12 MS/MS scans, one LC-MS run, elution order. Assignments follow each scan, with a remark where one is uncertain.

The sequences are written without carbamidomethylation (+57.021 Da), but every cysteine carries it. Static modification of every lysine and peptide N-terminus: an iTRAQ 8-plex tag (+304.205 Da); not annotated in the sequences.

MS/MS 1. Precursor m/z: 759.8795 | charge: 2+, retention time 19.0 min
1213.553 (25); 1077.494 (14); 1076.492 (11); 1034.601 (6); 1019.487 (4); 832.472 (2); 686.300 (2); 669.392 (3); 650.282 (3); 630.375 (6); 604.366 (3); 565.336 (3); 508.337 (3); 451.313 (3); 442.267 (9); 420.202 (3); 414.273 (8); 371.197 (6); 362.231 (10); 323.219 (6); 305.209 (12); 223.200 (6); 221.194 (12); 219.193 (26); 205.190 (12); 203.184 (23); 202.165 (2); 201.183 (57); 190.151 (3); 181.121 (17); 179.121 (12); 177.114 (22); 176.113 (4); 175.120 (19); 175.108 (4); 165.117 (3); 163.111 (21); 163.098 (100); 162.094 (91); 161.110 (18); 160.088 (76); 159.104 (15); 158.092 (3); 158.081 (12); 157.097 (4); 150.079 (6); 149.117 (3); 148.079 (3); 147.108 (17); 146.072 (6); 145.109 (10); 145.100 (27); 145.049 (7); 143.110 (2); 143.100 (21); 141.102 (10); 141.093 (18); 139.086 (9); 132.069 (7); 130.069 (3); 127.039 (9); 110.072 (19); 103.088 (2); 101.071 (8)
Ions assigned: 175.12 is y1 +R, 420.20 is y3 +NM, 686.30 is y5 +HE, 1019.49 is y8 +GLY, 1076.49 is y9 +G, 442.27 is b1 +H, 669.39 is b4 +GGL, 832.47 is b5 +Y, 158.09 is y1-NH3, 414.27 is a1, 110.07 is Imm-H, 1077.49 is y9 isotope
Top candidate: HGGLYHENMR picked at isotope +1 (75%)
Neutral mass: 1517.744 Da (M+1 peak)

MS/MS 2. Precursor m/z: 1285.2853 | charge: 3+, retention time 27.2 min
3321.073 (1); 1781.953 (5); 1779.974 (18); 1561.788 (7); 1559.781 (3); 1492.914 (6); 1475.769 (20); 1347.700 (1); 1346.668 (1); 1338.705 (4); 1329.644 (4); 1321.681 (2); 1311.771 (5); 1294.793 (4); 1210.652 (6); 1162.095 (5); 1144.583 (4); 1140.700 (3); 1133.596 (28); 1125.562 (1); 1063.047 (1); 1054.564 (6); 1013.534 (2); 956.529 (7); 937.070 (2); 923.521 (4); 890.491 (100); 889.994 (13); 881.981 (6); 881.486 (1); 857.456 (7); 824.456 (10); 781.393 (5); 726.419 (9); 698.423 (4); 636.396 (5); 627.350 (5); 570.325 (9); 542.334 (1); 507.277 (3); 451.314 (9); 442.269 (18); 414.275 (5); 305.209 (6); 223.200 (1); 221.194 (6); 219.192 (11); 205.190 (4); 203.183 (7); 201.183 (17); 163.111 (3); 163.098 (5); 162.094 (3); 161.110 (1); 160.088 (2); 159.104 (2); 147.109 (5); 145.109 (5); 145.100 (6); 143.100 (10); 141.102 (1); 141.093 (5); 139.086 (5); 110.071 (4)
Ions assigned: no ion series assigned
Top candidate: unidentified
Neutral mass: 3852.834 Da

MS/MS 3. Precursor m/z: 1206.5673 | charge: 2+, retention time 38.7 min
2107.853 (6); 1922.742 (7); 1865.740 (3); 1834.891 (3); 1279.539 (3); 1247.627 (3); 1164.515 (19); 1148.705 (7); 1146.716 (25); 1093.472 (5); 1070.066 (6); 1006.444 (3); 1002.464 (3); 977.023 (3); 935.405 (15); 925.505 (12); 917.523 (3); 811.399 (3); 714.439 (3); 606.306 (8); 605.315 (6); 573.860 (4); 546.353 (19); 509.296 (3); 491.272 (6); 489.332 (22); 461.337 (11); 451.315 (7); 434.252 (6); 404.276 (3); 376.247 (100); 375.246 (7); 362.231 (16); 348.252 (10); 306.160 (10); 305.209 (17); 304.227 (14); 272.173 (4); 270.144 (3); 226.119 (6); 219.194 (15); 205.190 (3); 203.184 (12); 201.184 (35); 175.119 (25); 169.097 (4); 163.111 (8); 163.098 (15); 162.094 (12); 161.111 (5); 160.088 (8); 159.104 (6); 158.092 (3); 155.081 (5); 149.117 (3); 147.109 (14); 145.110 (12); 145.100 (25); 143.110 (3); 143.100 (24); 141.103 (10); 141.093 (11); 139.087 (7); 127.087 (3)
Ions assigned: 175.12 is y1 +R, 306.16 is y2 +M, 935.41 is y8, 1006.44 is y9 +A, 1093.47 is y10 +S, 1164.52 is y11 +A, 1279.54 is y12 +D, 376.25 is b1 +A, 489.33 is b2 +L, 546.35 is b3 +G, 714.44 is b5 +PA, 158.09 is y1-NH3, 348.25 is a1, 461.34 is a2, 226.12 is GPA internal, 270.14 is PAT internal
Top candidate: ALGPAGCEADASAPATCAEMR picked at isotope +2 (99%)
Chemical formula: C90[13C]7H160N29[15N]O35S3
Theoretical neutral mass: 2409.1030 Da
Matched intensity: 38%
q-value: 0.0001
Organism: Homo sapiens
Neutral mass: 2411.120 Da (M+2 peak)

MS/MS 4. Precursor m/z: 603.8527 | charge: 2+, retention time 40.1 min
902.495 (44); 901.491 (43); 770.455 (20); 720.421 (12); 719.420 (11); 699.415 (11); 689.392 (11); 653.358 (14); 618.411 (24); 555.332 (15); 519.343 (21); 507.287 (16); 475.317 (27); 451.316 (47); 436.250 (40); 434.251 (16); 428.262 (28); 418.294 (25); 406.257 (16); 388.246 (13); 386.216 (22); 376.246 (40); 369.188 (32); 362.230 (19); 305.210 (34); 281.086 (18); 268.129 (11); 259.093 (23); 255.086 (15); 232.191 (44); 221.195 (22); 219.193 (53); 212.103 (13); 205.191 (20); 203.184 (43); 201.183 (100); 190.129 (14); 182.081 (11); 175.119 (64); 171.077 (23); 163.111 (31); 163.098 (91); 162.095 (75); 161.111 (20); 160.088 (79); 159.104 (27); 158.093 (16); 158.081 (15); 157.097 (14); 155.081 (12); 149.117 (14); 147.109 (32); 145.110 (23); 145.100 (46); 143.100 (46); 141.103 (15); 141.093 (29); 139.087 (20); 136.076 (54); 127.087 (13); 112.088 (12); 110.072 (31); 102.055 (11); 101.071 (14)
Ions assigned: 175.12 is y1 +R, 386.22 is y3 +PN, 699.42 is y6 +ISI, 770.46 is y7 +A, 436.25 is b1 +M, 507.29 is b2 +A, 158.09 is y1-NH3, 369.19 is y3-NH3, 689.39 is b4-H2O, 112.09 is Imm-R-NH3
Top candidate: MAISIPNR picked at isotope +1 (35%)
Neutral mass: 1205.691 Da (M+1 peak)

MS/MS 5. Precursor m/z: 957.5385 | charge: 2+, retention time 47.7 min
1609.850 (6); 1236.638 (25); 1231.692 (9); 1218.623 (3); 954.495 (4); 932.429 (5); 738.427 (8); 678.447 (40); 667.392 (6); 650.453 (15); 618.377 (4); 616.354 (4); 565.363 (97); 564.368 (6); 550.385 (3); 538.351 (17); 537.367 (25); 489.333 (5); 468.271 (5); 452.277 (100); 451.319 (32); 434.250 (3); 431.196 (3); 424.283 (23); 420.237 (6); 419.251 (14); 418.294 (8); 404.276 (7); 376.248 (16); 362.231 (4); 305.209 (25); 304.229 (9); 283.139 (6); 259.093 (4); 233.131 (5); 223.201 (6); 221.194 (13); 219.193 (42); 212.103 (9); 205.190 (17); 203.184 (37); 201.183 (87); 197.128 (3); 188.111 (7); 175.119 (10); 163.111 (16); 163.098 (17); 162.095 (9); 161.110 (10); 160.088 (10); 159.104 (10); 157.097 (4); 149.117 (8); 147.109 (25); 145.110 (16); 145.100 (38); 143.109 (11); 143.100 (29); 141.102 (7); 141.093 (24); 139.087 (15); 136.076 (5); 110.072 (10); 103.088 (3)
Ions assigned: 451.32 is y1 +K, 538.35 is y2 +S, 667.39 is y3 +E, 738.43 is y4 +A, 954.50 is y6 +SQ[Deamidated], 1236.64 is y9 +PNA, 452.28 is b1 +F, 565.36 is b2 +L, 678.45 is b3 +I, 1218.62 is y9-H2O, 424.28 is a1, 537.37 is a2, 650.45 is a3, 283.14 is PNA internal, 305.21 is intact tag
Top candidate: FLIPNASQ[Deamidated]AESK (95%)
Chemical formula: C72[13C]14H140N20[15N]2O26
Theoretical neutral mass: 1913.0720 Da
Matched intensity: 40%
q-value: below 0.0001
Organism: Homo sapiens
Neutral mass: 1913.062 Da

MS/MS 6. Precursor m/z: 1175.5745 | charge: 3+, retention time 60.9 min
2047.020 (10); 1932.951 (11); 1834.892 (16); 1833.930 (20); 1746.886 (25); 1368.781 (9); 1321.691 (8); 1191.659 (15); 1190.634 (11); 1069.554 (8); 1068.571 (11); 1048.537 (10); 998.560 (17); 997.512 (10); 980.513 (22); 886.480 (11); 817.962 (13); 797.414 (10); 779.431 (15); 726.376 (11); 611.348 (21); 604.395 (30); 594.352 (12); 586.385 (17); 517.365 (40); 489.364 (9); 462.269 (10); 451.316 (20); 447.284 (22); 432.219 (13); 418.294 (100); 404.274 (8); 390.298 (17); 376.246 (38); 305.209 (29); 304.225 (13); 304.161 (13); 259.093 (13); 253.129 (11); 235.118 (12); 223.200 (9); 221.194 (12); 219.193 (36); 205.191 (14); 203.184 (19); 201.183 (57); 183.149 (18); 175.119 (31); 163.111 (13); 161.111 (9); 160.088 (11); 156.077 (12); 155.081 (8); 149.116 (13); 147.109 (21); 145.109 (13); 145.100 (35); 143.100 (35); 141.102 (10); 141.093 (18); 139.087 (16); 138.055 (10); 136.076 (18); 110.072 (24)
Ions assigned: 451.32 is y1 +K, 611.35 is y2 +C, 726.38 is y3 +D, 797.41 is y4 +A, 997.51 is y6 +SL, 1068.57 is y7 +A, 376.25 is b1 +A, 447.28 is b2 +A, 594.35 is b3 +F, 779.43 is b5 +GQ, 980.51 is b8 +GSG, 1190.63 is b10 +PI, 1321.69 is b11 +M, 305.21 is intact tag
Top candidate: AAFGQGSGPIMLDEVQCTGTEASLADCK picked at isotope +3 (80%); else AAFGQGSGPIMLDEVQ[Deamidated]CTGTEASLADCK picked at isotope +2 (5%)
Deamidation and a 13C precursor both add about 1 Da.
Organism: Homo sapiens
Neutral mass: 3523.702 Da (M+3 peak)

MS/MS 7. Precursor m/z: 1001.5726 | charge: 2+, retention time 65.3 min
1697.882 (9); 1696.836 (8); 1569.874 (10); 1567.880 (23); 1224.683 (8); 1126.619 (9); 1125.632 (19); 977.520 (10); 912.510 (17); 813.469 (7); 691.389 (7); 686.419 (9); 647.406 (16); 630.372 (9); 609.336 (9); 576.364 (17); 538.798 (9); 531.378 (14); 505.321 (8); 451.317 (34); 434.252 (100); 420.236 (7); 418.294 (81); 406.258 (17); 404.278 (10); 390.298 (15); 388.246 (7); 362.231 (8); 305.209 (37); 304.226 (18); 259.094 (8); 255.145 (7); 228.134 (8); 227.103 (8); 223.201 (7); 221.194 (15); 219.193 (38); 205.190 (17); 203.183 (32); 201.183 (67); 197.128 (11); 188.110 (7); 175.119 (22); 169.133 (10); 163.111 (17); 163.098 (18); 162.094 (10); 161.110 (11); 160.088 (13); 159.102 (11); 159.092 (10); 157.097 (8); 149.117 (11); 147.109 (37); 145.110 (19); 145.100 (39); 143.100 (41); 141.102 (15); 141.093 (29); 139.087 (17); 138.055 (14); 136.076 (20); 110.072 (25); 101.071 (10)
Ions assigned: 175.12 is y1 +R, 686.42 is y6, 912.51 is y8 +PE, 1125.63 is y11 +GGV, 1224.68 is y12 +V, 1567.88 is y15 +PVF, 434.25 is b1 +E, 630.37 is b3 +PV, 255.15 is y2-NH3, 406.26 is a1, 305.21 is intact tag
Top candidate: EPVFVGGVPESLLTPR picked at isotope +1 (85%)
Chemical formula: C85[13C]7H149N22[15N]O26
Theoretical neutral mass: 2000.1249 Da
Matched intensity: 23%
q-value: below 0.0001
Organism: Homo sapiens
Neutral mass: 2001.131 Da (M+1 peak)

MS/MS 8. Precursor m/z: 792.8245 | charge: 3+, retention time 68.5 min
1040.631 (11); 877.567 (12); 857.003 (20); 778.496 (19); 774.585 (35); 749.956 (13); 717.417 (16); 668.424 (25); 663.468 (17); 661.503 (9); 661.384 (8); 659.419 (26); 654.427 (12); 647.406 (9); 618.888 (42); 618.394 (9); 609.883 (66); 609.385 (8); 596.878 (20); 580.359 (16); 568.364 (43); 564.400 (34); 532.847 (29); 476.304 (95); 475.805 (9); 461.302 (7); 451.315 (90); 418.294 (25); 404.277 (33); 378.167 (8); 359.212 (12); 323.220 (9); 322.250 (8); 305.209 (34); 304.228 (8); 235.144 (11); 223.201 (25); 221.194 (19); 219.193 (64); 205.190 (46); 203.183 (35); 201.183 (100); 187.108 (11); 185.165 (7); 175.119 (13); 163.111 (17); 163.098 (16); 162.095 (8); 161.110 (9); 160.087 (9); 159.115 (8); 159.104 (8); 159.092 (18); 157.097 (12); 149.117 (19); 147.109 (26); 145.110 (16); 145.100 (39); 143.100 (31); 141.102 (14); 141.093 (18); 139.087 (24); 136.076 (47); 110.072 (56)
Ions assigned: 451.32 is y1 +K, 564.40 is y2 +L, 663.47 is y3 +V, 778.50 is y4 +D, 877.57 is y5 +V, 1040.63 is y6 +Y, 404.28 is b1 +V, 476.30 is b3^2 +KD, 532.85 is b4^2 +L, 568.36 is b5^2 +A, 618.89 is b6^2 +T, 668.42 is b7^2 +V, 749.96 is b8^2 +Y, 857.00 is b10^2 +VD, 609.88 is b6-H2O^2, 659.42 is b7-H2O^2, 378.17 is YVD internal, 136.08 is Imm-Y, 305.21 is intact tag
Top candidate: VKDLATVYVDVLK picked at isotope +1 (99%)
Chemical formula: C89[13C]21H187N24[15N]3O29
Theoretical neutral mass: 2374.4604 Da
Matched intensity: 42%
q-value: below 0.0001
Organism: Homo sapiens
Neutral mass: 2375.452 Da (M+1 peak)

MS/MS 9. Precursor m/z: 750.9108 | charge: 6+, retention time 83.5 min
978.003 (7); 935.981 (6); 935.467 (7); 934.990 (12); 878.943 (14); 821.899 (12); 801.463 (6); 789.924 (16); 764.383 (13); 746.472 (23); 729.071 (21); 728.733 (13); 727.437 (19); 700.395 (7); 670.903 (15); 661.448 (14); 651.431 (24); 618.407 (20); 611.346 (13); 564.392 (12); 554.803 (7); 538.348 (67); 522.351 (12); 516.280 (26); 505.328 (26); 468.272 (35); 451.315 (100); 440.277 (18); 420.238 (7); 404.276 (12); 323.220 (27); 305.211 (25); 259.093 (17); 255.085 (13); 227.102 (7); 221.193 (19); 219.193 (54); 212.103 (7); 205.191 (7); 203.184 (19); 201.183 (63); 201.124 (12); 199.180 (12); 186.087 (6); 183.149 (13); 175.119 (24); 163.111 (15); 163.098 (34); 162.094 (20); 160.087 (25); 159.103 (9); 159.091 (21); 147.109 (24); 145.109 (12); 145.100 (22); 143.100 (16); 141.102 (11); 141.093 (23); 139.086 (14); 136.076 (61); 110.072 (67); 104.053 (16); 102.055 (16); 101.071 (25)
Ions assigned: 451.32 is y1 +K, 538.35 is y2 +S, 651.43 is y3 +L, 505.33 is b2 +SL, 618.41 is b3 +L, 746.47 is b4 +Q, 101.07 is Imm-Q, 102.06 is Imm-E, 104.05 is Imm-M, 110.07 is Imm-H, 136.08 is Imm-Y, 305.21 is intact tag
Top candidate: SLLQYGGSANAESVQGVTPLHLAAQEGHAEMVALLLSK picked at isotope +2 (50%); else SLLQYGGSAN[Deamidated]AESVQGVTPLHLAAQEGHAEMVALLLSK picked at isotope +1 (5%)
Deamidation and a 13C precursor both add about 1 Da.
Neutral mass: 4499.421 Da (M+2 peak)

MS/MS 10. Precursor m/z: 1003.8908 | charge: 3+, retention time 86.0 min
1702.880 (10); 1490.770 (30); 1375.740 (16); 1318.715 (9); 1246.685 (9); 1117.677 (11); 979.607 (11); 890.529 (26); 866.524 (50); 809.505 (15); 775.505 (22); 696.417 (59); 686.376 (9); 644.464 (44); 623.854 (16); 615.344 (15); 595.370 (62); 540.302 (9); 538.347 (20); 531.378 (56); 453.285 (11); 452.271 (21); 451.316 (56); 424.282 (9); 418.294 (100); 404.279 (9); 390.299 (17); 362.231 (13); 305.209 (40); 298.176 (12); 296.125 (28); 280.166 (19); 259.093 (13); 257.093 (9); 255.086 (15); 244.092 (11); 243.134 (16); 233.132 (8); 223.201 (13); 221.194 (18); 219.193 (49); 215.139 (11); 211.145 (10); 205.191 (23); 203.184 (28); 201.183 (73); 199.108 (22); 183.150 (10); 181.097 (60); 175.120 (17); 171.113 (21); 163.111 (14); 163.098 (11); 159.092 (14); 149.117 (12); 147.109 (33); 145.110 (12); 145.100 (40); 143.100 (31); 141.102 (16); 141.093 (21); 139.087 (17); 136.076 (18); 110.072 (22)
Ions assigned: 451.32 is y1 +K, 538.35 is y2 +S, 595.37 is y3 +G, 696.42 is y4 +T, 809.51 is y5 +I, 866.52 is y6 +G, 979.61 is y7 +L, 418.29 is b1 +I, 531.38 is b2 +L, 644.46 is b3 +L, 775.51 is b4 +M, 890.53 is b5 +D, 1246.69 is b8 +LNE, 1375.74 is b9 +E, 1490.77 is b10 +D, 390.30 is a1, 280.17 is PTV-H2O internal, 298.18 is PTV internal, 540.30 is PTVLE internal, 305.21 is intact tag
Top candidate: ILLMDLNEEDPTVLELGITGSK picked at isotope +1 (99%)
Chemical formula: C119[13C]14H226N30[15N]2O43S
Theoretical neutral mass: 3007.6613 Da
Matched intensity: 44%
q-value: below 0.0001
Organism: Homo sapiens
Neutral mass: 3008.651 Da (M+1 peak)

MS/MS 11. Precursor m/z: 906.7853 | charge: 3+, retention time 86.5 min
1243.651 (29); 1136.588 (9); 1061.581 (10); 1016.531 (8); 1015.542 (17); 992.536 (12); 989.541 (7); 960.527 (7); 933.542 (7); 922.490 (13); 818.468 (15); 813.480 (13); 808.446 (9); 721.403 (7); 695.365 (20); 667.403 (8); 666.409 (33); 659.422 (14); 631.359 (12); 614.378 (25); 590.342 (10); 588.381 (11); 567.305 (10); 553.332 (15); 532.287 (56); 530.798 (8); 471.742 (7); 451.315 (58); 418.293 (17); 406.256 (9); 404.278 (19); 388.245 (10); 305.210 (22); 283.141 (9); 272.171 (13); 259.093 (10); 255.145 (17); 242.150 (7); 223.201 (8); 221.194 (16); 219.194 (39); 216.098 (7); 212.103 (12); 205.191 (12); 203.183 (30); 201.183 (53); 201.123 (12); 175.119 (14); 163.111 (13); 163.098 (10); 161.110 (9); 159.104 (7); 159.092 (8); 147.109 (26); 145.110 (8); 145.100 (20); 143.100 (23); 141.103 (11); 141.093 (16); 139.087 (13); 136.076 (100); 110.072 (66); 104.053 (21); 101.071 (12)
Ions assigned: 451.32 is y1 +K, 614.38 is y2 +Y, 818.47 is y4 +GF, 992.54 is y6 +SS, 406.26 is b1 +T, 553.33 is b2 +F, 666.41 is b3 +I, 813.48 is b4 +F, 1015.54 is b6 +SD, 1243.65 is b8 +LD, 104.05 is Imm-M, 136.08 is Imm-Y, 305.21 is intact tag
Top candidate: TFIFSDLDYMGMSSGFYK picked at isotope +1 (99%)
Chemical formula: C112[13C]14H185N25[15N]2O35S2
Theoretical neutral mass: 2716.3378 Da
Matched intensity: 32%
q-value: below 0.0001
Organism: Homo sapiens
Neutral mass: 2717.334 Da (M+1 peak)

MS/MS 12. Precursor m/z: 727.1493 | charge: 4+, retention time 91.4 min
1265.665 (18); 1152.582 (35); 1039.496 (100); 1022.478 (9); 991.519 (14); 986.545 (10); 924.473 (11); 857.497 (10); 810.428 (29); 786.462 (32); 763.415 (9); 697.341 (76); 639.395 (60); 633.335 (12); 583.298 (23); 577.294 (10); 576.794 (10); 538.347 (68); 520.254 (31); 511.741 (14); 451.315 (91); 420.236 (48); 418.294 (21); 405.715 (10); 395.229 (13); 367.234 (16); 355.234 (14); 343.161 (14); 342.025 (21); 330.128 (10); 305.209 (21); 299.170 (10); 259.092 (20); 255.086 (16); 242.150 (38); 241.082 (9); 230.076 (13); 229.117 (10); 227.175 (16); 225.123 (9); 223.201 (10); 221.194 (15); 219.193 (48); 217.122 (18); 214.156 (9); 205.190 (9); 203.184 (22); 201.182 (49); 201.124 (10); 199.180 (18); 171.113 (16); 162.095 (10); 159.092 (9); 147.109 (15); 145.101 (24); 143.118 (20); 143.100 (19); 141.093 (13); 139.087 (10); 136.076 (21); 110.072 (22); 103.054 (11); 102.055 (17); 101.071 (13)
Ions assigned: 451.32 is y1 +K, 538.35 is y2 +S, 639.40 is y3 +T, 786.46 is y4 +F, 857.50 is y5 +A, 986.55 is y6 +E, 420.24 is b1 +D, 583.30 is b2 +Y, 697.34 is b3 +N, 810.43 is b4 +L, 924.47 is b5 +N, 1039.50 is b6 +D, 1152.58 is b7 +I, 1265.67 is b8 +L, 1022.48 is b6-NH3, 143.12 is LG-CO internal, 171.11 is LG internal, 199.18 is IL-CO internal, 201.12 is DI-CO internal, 214.16 is LQ-CO internal, 227.18 is IL internal, 229.12 is DI internal, 230.08 is ND internal, 241.08 is EE-H2O internal, 242.15 is LQ internal, 259.09 is EE internal, 299.17 is QLG internal, 330.13 is EEA internal, 343.16 is LND internal, 355.23 is LLQ internal, 101.07 is Imm-Q, 102.06 is Imm-E, 136.08 is Imm-Y, 305.21 is intact tag
Top candidate: DYNLNDILLQLGIEEAFTSK picked at isotope +1 (98%)
Chemical formula: C117[13C]14H210N30[15N]2O41
Theoretical neutral mass: 2903.5742 Da
Matched intensity: 64%
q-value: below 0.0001
Organism: Homo sapiens
Neutral mass: 2904.568 Da (M+1 peak)

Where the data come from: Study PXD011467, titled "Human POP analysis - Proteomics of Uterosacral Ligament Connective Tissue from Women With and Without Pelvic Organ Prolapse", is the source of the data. Organism: Homo sapiens. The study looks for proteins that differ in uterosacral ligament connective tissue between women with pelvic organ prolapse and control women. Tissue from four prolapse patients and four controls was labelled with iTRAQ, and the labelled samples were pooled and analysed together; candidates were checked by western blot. Tissue ground in liquid nitrogen, extracted in SDS/DTT/Tris buffer at 95 °C with sonication, tryptic digestion, iTRAQ labelling, LC-MS/MS on a Q Exactive. Sample conditions: material: uterosacral ligament connective tissue. Protein digestion was performed with trypsin. For these measurements the instrument was Q Exactive.